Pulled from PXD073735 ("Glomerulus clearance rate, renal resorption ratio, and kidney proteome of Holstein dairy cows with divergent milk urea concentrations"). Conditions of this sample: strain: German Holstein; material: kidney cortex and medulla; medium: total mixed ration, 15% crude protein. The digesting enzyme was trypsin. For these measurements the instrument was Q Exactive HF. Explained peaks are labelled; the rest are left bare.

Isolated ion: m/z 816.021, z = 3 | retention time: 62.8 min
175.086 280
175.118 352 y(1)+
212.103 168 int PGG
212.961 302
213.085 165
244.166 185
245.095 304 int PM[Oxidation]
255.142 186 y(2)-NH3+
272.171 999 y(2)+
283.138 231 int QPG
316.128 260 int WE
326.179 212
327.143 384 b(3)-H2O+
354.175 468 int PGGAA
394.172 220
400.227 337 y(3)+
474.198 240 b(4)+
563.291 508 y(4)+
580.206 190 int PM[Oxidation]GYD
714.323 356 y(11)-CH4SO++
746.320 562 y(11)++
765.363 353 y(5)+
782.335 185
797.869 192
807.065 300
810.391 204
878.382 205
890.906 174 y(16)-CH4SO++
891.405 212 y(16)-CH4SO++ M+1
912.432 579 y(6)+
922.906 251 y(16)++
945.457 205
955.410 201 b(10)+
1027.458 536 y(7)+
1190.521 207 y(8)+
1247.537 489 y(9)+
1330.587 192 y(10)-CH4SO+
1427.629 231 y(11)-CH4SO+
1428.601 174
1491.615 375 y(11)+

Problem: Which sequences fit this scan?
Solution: GTWEQPGGAAPM[Oxidation]GYDFW[Oxidation]YQPR
How sure: fairly confident

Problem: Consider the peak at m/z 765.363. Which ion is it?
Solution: The annotation at m/z 765.363 is y(5)+, which stands for the last 5 residues (WYQPR), charge 1+.